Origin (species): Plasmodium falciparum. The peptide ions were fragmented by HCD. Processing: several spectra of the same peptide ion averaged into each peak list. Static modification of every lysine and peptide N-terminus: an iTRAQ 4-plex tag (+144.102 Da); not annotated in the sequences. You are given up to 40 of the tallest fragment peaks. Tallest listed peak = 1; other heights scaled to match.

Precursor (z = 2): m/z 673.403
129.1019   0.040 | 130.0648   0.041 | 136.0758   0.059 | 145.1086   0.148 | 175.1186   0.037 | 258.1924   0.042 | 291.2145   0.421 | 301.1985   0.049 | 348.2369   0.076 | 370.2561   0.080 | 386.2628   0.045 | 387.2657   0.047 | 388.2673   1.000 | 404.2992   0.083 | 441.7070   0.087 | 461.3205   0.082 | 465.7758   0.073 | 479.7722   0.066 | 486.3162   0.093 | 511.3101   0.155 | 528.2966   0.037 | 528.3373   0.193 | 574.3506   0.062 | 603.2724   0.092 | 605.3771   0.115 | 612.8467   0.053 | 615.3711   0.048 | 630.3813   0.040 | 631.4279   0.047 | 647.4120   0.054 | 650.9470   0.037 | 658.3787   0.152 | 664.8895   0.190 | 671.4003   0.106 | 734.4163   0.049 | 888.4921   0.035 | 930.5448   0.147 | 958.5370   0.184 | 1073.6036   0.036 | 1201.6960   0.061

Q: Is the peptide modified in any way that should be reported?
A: No, none.

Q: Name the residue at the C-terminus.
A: It is lysine (K).

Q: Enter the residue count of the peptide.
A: Number of residues: 8.

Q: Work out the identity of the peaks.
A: 291.21 (y1); 388.27 (y2); 574.35 (y3); 671.40 (y4); 258.19 (b1); 528.34 (b3); 958.54 (b6); 479.77 (b6(2+)); 528.30 (b7(2+)); 370.26 (y2-H2O); 511.31 (b3-NH3); 658.38 (b4-NH3); 930.54 (a6); 664.89 (precursor-NH3(2+)); 145.11 (cleaved tag)

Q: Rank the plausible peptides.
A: INRFPWPK 99%

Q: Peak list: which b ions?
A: b1, b3, b6 and b7.

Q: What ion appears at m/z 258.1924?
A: Identity of m/z 258.1924: b1 - the first residue (I), charge 1+.

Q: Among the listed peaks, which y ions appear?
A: y1, y2, y3 and y4.